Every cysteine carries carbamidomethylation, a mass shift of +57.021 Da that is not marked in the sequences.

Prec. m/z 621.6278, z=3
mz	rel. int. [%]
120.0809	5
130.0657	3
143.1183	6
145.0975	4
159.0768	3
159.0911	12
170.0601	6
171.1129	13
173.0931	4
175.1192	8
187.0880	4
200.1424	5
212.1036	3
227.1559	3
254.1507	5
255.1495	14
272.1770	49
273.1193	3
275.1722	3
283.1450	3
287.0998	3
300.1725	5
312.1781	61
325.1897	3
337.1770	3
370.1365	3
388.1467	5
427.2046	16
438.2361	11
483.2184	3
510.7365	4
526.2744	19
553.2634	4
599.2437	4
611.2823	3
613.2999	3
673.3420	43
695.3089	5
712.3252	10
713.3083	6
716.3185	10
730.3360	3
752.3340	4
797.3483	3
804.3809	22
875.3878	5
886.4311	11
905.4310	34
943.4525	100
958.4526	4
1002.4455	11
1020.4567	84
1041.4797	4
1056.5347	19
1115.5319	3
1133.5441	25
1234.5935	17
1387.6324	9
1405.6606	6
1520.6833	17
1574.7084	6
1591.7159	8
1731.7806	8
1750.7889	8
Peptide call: LGTADGNTIDTMFVDHR [confident]
Modifications: none
Explained intensity: 63%
Bonds covered: 15 of 16
Organism: Trichoplusia ni
Residues the ladder does not order: G6-N7
Ions assigned:
  1020.4567 y8
  312.1781 y2
  673.3420 y5
  905.4310 y7
  1133.5441 y9
  804.3809 y6
  526.2744 y4
  1520.6833 y13
  1234.5935 y10
  427.2046 y3
  171.1129 b2
  1002.4455 y8-18
  712.3252 b8-18
  1387.6324 y12-18
  175.1192 y1
  1591.7159 y14
  1731.7806 y16-18
  1574.7084 y14-17
  713.3083 b8-17
  1405.6606 y12
  143.1183 a2
  388.1467 DGNT internal
  120.0809 F immonium
  875.3878 y16^2+
  254.1507 b3-18
  145.0975 TA-28 internal
  173.0931 TA internal
  1041.4797 b11-18
  958.4526 b10
  752.3340 y13-17^2+
  510.7365 y8^2+
  611.2823 b7-18
  287.0998 DGN internal
  159.0768 GT internal
  325.1897 b4-18
  337.1770 y5^2+
  273.1193 GNT internal
  730.3360 b8
  1115.5319 y9-18

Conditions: The study's record names Spodoptera frugiperda and Trichoplusia ni. The protease here was trypsin. Processing: isotope clusters collapsed and converted to charge 1; other peaks left as measured.